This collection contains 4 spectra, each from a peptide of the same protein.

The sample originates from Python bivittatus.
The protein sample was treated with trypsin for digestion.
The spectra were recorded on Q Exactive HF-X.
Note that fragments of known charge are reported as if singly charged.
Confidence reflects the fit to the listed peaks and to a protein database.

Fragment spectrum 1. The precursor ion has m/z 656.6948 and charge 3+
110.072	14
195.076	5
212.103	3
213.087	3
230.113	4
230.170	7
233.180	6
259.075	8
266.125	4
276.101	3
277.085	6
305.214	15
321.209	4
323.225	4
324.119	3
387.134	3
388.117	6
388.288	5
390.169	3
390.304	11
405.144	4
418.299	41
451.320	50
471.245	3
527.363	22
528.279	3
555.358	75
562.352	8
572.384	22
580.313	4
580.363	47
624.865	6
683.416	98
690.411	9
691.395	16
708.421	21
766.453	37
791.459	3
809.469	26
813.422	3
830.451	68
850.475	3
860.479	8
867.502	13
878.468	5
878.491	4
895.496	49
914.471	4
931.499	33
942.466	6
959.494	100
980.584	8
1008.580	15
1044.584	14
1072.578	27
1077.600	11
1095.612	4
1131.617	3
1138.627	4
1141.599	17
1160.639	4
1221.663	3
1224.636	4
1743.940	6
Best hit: [TMTpro]-LHQM[Oxidation]ELSTQEK[TMTpro] (confidence 0.99)
Identified fragments:
b5	959.494
b3	683.416
b2	555.358
b4	830.451
y1	451.320
b5-CH4SO	895.496
y2	580.363
b1	418.299
b4-CH4SO	766.453
a5	931.499
b6	1072.578
y4	809.469
a2	527.363
y3	708.421
b7-H2O	1141.599
y3-NH3	691.395
b6-CH4SO	1008.580
whole tag	305.214
a6	1044.584
immonium H	110.072
a1	390.304
y3-H2O	690.411
y2-H2O	562.352
int M[Oxidation]E-H2O	259.075
int M[Oxidation]E	277.085
b5-NH3	942.466
int QM[Oxidation]E	405.144
y7	1138.627
int HQ	266.125
y5-H2O	878.491
int TQ	230.113
b7-CH4SO	1095.612
b7^2	580.313
int TQ-H2O	212.103
y4-H2O	791.459
int M[Oxidation]EL	390.169
int QM[Oxidation]E-H2O	387.134
int QM[Oxidation]	276.101
y8-CH4SO	1221.663
b4-NH3	813.422
b6-NH3^2	528.279
b5-H2O^2	471.245

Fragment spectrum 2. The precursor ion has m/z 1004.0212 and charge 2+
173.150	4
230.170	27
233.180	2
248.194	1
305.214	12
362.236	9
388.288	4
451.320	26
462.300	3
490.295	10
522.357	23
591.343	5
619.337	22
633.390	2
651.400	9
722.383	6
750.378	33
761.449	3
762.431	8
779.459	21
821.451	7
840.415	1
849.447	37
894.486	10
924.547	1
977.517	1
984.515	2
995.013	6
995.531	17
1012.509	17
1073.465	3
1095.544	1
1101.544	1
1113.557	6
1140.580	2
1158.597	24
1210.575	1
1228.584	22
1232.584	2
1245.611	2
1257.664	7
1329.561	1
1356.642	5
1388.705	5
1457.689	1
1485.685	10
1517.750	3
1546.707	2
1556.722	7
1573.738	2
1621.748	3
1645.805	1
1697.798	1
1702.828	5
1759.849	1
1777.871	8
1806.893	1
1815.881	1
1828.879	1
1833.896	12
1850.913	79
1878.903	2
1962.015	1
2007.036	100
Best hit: [TMTpro]-GQEMVYTDQEAK[TMTpro] (confidence 0.99)
Identified fragments:
p	2007.036
b5	849.447
b4	750.378
y1	451.320
y7	1158.597
y2	522.357
b3	619.337
b8	1228.584
y4	779.459
y6	995.531
b6	1012.509
whole tag	305.214
b2	490.295
y5	894.486
b10	1485.685
b1	362.236
y3	651.400
y4-NH3	762.431
a5	821.451
y8	1257.664
b11	1556.722
a4	722.383
p-H2O^2	995.013
b7	1113.557
b9	1356.642
y9	1388.705
a3	591.343
a2	462.300
y10	1517.750
y4-H2O	761.449
a6	984.515
y3-H2O	633.390
y7-H2O	1140.580
y11	1645.805
y6-H2O	977.517
b7-H2O	1095.544
a10	1457.689
b8-H2O	1210.575

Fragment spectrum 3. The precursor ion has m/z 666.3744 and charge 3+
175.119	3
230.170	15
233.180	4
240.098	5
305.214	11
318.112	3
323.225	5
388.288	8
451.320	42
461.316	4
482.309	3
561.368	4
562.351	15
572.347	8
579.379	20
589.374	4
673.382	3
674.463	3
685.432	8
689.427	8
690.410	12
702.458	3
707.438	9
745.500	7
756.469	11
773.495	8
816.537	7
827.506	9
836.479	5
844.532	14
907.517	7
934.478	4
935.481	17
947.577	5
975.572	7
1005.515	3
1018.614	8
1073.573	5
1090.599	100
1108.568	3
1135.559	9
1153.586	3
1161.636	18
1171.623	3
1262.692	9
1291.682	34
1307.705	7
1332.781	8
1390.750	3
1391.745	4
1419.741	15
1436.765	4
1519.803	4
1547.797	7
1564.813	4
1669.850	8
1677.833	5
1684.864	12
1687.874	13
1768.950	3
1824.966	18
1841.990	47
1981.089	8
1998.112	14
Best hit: [TMTpro]-RQLAAMDAEQQK[TMTpro] (confidence 0.99)
Identified fragments:
b7	1090.599
y1	451.320
y2	579.379
b8	1161.636
y2-NH3	562.351
b5	844.532
y3-NH3	690.410
whole tag	305.214
b4-NH3	756.469
b5-NH3	827.506
y3	707.438
b4	773.495
y3-H2O	689.427
b3-NH3	685.432
b2-NH3	572.347
a5	816.537
y5	907.517
b6	975.572
a4	745.500
a6	947.577
y4	836.479
b7-NH3	1073.573
y2-H2O	561.368
b2	589.374
b1	461.316
b3	702.458
int AMD	318.112
y7	1153.586
a3	674.463
y6-NH3	1005.515

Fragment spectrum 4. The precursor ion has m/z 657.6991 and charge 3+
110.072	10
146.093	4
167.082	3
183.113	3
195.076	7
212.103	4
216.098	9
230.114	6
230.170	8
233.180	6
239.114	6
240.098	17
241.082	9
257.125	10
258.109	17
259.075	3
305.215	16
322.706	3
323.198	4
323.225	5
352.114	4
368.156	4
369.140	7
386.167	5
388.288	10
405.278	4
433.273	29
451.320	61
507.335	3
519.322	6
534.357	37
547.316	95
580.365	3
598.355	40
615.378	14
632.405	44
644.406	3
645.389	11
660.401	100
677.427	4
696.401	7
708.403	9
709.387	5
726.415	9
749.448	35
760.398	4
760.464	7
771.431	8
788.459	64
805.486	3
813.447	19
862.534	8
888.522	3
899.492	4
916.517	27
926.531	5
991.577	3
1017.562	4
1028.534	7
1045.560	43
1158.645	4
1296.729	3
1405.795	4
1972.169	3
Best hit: [TMTpro]-QNIQQELSQM[Oxidation]K[TMTpro] (confidence 0.99)
Identified fragments:
b3	660.401
b2	547.316
b4	788.459
y1	451.320
a3	632.405
b6	1045.560
y2	598.355
y2-CH4SO	534.357
y4-CH4SO	749.448
b1	433.273
b5	916.517
y4	813.447
int QE	258.109
int QE-H2O	240.098
whole tag	305.215
int QQ	257.125
y3-H2O	708.403
int SQ	216.098
y3	726.415
b4-NH3	771.431
y5-CH4SO	862.534
a4	760.464
b6-NH3	1028.534
a2	519.322
int QE-CO	230.114
int QQE	386.167
y5	926.531
y3-NH3	709.387
b5-NH3	899.492
int QQE-H2O	368.156
a6	1017.562
b7	1158.645
a1	405.278
y6-CH4SO	991.577
a5	888.522

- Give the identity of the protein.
  Plectin isoform X1 (LOC103048428, A0A9F3QTW4).